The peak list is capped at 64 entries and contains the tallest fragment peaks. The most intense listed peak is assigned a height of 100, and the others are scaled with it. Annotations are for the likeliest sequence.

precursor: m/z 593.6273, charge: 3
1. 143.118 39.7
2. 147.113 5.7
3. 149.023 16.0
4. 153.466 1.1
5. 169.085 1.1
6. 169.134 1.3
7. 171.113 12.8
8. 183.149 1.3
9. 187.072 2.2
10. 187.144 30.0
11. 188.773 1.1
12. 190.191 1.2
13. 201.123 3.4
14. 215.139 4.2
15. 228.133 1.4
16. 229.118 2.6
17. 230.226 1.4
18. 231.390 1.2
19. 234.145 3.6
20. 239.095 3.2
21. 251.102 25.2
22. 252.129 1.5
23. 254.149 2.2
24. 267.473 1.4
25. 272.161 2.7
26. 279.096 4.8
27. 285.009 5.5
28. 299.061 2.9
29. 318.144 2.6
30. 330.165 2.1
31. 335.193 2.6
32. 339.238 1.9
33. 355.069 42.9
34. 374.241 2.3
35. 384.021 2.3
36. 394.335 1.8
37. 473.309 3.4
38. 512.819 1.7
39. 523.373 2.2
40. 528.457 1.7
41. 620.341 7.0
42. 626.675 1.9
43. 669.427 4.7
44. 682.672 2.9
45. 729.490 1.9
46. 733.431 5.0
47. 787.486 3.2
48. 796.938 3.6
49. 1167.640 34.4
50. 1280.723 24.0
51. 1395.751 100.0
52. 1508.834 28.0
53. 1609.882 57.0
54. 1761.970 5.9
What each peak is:
- 147.11: y1 +K
- 374.24: y3 +QV
- 473.31: y4 +V
- 620.34: y5 +M[Oxidation]
- 733.43: y6 +L
- 279.10: b2 +DY
- 669.43: y6-CH4SO
- 251.10: a2
Leading candidate: DYFSTFGEVLM[Oxidation]VQVK - good, 90%
Mass error: +0.2 ppm
Intensity explained: 11%
Bonds covered: 6 of 14
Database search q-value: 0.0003
Protein: TAR DNA-binding protein 43 (Tardbp, Q921F2)
Protein positions: 122-136
Taxon: Mus musculus

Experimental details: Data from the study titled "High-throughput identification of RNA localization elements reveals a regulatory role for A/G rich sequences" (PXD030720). Organism: Mus musculus. The enzyme used for digestion was trypsin. The instrument used was Q Exactive HF. Fragment m/z values are singly charged equivalents where a charge could be assigned, and as recorded otherwise.